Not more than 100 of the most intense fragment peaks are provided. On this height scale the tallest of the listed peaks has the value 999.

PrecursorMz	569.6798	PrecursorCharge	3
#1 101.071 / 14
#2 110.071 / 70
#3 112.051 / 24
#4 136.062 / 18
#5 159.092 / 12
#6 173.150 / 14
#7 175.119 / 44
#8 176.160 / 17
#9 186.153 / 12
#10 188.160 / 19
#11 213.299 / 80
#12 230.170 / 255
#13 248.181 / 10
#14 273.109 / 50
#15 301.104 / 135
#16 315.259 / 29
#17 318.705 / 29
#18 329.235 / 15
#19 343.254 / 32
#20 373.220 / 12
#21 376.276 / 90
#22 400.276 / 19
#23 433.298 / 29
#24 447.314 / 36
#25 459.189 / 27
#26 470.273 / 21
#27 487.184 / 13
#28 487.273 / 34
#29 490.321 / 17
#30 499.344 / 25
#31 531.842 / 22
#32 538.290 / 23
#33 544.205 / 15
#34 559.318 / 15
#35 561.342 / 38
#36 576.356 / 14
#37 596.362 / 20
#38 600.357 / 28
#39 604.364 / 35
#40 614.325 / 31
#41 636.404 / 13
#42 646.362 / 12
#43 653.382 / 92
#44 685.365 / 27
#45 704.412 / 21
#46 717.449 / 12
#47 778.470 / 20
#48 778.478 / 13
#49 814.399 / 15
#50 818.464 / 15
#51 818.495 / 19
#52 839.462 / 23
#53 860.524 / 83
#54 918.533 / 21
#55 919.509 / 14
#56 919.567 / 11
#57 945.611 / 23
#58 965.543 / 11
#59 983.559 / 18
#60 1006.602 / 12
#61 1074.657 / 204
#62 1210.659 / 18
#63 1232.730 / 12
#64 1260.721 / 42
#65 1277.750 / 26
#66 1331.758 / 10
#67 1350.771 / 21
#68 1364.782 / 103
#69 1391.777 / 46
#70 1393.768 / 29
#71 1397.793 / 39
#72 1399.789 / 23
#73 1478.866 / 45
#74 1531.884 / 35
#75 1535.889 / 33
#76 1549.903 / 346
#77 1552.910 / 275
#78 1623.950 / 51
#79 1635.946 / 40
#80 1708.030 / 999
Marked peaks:
mz,ion
101.071,imm. Q
230.170,intact tag
315.259,a1
343.254,b1
376.276,y1
447.314,y2
576.356,y3
646.362,b4
704.412,y4
1232.730,a7
1260.721,b7
1277.750,y7
1331.758,b8
1364.782,y8
Putative peptide: [TMT6plex]-ISSEK[TMT6plex]QEAK[TMT6plex] - 0.90
Modified residues: a TMT 6/10/11-plex tag on the N-terminus, a TMT 6/10/11-plex tag on K5 and a TMT 6/10/11-plex tag on K9
Elemental formula: C66[13C]12H134N15[15N]3O23
Monoisotopic mass: 1706.0183 Da
Mass error: -0.4 ppm
Intensity explained: 16%
Bonds covered: 7 of 8
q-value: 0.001
Protein match: Protein FAM83G (FAM83G, A6ND36)
Precursor neutral mass: 1706.018 Da
Residues whose order the peaks leave open: S3-E4

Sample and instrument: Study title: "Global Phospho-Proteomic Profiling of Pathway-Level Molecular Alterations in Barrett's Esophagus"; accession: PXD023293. Organism: Homo sapiens. Sample details: material: esophageal biopsy; multiplexed: Barrett's esophagus, paired adjacent normal and non-Barrett's control biopsies. Digested with trypsin. Data were collected on Q Exactive HF-X. Peaks come from MaxQuant's processed lists, in which most multiply charged fragments are given as 1+.